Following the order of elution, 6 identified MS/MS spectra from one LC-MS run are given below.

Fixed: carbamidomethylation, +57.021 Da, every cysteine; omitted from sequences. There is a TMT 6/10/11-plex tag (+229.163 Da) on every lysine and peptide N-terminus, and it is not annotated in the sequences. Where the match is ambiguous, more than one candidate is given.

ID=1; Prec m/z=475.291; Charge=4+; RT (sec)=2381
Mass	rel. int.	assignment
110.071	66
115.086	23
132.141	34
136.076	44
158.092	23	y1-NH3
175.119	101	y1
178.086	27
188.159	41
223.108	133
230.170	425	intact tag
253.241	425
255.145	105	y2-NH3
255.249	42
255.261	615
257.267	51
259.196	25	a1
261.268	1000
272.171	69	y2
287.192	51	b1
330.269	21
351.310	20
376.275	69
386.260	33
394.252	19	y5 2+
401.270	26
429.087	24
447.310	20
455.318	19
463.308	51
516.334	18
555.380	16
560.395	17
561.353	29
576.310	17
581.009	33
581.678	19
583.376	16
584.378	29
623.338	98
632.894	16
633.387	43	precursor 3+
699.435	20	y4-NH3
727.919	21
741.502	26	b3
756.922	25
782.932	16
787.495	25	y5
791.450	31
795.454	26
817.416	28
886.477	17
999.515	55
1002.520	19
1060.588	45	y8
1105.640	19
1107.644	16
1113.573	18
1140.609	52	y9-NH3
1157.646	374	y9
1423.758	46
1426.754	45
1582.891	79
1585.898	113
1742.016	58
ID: GPKPGSEASKPR - 0.99

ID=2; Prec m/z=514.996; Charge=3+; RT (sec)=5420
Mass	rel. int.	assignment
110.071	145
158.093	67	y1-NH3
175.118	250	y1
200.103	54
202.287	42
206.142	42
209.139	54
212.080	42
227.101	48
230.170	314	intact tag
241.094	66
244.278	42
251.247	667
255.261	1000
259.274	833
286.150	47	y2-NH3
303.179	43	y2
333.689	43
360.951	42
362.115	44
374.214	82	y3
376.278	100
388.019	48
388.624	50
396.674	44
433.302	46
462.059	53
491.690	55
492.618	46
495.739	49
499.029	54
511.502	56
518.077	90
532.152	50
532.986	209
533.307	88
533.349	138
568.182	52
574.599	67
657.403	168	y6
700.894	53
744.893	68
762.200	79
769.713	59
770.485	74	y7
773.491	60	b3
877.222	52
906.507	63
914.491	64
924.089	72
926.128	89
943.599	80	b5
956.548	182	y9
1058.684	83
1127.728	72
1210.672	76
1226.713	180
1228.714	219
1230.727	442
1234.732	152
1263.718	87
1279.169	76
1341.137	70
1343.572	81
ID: KGEIGILAQR - 0.90

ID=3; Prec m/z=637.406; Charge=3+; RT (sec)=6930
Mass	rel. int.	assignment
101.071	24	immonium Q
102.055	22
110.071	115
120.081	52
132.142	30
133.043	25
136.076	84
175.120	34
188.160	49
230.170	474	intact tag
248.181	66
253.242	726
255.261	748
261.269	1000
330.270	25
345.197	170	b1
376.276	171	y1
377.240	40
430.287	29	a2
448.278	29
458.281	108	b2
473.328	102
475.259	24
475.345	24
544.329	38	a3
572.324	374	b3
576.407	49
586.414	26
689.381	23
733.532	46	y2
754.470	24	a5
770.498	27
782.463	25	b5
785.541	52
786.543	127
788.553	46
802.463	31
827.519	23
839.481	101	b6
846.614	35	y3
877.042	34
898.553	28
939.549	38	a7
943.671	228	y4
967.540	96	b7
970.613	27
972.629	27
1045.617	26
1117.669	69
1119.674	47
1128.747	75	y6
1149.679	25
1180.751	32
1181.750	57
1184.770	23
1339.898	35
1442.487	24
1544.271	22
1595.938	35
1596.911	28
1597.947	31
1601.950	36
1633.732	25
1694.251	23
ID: DINPLGQPLKK - 0.99

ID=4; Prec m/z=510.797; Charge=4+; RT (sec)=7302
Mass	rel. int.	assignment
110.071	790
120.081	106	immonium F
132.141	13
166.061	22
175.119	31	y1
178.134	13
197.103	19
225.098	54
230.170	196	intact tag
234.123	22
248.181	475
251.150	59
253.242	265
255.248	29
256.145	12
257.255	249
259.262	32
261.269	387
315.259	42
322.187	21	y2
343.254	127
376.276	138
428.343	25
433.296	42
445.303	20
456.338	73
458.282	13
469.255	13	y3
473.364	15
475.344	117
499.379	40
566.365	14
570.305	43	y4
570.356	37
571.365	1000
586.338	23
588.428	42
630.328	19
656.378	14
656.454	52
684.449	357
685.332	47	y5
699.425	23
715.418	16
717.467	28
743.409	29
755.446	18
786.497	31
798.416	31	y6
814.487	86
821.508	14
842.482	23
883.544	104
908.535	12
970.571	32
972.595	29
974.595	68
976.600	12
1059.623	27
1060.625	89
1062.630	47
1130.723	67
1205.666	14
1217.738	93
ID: EKRQELLDTFFR - 0.90

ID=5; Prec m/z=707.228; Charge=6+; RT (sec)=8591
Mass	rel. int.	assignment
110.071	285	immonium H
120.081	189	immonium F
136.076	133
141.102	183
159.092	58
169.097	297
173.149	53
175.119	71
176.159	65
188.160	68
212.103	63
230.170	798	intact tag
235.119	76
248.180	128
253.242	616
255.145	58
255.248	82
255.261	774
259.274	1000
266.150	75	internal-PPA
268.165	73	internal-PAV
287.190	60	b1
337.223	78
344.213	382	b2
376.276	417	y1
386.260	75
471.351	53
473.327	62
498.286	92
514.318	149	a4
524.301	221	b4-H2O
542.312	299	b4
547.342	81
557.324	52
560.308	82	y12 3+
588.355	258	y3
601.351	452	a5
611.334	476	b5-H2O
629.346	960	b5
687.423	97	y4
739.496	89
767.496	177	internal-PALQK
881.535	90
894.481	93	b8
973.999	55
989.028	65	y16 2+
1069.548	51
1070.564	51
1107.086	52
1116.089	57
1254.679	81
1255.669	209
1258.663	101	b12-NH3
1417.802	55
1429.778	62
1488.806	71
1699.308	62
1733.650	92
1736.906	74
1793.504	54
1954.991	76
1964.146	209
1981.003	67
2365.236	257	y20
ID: GGPTSPPAVNPALQKPGPHAGLGMVVTEEFRVPDK - 0.90

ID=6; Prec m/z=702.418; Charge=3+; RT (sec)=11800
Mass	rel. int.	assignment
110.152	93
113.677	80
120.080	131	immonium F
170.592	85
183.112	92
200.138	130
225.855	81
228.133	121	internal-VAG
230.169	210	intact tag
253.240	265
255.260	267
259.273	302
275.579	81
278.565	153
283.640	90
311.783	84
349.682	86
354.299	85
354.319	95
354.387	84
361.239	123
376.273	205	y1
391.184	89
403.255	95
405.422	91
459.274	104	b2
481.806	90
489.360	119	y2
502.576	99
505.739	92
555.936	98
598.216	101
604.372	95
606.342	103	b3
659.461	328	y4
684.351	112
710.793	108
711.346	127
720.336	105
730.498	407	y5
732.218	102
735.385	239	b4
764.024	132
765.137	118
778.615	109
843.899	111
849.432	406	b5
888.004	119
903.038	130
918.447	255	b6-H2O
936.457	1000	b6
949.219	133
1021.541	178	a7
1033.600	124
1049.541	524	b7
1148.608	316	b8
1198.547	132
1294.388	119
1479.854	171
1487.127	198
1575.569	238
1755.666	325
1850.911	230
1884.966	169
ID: QTFENSLVQVAGILK - 0.99

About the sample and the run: The biological material was derived from Mytilus galloprovincialis. Proteolytic enzyme: trypsin. MS/MS acquired on LTQ Orbitrap Elite.